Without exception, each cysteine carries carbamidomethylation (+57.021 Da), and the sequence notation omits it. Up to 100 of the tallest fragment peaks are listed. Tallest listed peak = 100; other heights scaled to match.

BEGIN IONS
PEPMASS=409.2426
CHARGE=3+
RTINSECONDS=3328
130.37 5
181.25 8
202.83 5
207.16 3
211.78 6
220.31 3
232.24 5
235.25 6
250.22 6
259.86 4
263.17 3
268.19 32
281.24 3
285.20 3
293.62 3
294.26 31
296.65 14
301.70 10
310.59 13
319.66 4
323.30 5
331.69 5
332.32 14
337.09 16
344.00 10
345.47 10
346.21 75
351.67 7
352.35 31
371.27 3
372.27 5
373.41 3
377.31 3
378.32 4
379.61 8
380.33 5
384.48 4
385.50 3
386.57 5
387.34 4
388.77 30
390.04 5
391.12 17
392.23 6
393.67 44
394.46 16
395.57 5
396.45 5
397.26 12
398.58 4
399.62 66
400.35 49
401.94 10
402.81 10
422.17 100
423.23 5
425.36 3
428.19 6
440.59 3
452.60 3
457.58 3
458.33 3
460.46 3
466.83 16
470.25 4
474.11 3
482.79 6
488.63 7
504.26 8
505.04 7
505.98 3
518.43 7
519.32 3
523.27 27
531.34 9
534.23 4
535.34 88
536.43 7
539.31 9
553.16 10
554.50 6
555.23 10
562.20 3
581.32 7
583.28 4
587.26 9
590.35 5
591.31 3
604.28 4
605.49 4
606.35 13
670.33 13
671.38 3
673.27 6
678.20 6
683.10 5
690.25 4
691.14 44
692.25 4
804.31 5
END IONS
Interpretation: DK[+6.0201]WSPALQIR[+6.0201]
Confidence: confident, 99%
Modified residues: a heavy SILAC label on K2 and a heavy SILAC label on R10 | Precursor error: +3.4 ppm | Protein's organism: Mus musculus | Observed mass: 1224.706 Da | Residues the ladder does not order: D1-K2, W3-S4, I9-R10
Peak labels: 250.22 -> b2 | 268.19 -> y4^2 | 294.26 -> y2 | 301.70 -> b5-H2O^2 | 310.59 -> b5^2 | 337.09 -> b6-H2O^2 | 346.21 -> b6^2 | 352.35 -> y6^2 | 393.67 -> b7-H2O^2 | 422.17 -> y3 | 423.23 -> y3 13C | 466.83 -> b8^2 | 523.27 -> b4 or b9^2 | 535.34 -> y4 | 536.43 -> y4 13C | 606.35 -> y5 | 691.14 -> b6 | 692.25 -> b6 13C | 804.31 -> b7

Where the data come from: The sample was taken from Mus musculus. Recorded for this sample: strain: TtT/GF; material: cultured cells; silac mix: vehicle (light) and SB431542 TGFβ receptor I inhibitor (heavy); fraction: fraction 22. The sample was digested using trypsin. Analysis was carried out on LTQ Orbitrap. Expect fragment mass errors of up to 0.5 m/z.